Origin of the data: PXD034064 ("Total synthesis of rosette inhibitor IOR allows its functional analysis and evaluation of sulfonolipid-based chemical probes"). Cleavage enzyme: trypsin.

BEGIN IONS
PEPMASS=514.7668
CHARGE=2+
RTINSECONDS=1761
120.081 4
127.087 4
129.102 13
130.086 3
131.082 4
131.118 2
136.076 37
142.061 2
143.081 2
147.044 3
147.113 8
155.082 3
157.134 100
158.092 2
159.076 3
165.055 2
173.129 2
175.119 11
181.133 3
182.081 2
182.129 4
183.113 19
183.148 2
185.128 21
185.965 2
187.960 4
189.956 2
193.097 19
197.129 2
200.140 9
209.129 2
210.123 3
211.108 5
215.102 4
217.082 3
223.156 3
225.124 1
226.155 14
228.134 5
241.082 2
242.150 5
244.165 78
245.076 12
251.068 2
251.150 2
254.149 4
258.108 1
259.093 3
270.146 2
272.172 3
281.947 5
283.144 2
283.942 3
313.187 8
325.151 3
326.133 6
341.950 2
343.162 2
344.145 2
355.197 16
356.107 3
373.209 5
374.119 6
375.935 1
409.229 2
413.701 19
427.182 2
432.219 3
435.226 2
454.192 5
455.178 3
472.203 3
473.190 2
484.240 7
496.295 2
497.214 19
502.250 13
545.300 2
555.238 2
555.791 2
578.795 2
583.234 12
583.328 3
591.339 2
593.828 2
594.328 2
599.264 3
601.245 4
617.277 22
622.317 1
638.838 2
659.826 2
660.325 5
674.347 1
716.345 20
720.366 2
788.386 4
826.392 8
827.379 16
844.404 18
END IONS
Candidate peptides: {"AIQVDEEPK": 0.99}
Error: +0.4 ppm
Matched intensity: 63%
Fragment assignments: y1 = 147.11, y2 = 244.17, y3 = 373.21, y4 = 502.25, y5 = 617.28, y6 = 716.35, y7 = 844.40, b2 = 185.13, b3 = 313.19, y1-H2O = 129.10, y1-NH3 = 130.09, y2-H2O = 226.16, y3-H2O = 355.20, y4-H2O = 484.24, y5-H2O = 599.26, y7-H2O = 826.39, y7-NH3 = 827.38, y7-H2O++ = 413.70, a2 = 157.13, internal-QV-CO = 200.14, internal-VD = 215.10, internal-DE-CO = 217.08, internal-QV = 228.13, internal-EE-H2O = 241.08, internal-IQ = 242.15, internal-DE = 245.08, internal-EE = 259.09, internal-VDE-H2O = 326.13, internal-QVD = 343.16, internal-VDE = 344.15, internal-DEE-H2O = 356.11, internal-DEE = 374.12, internal-QVDE = 472.20, internal-VDEE = 473.19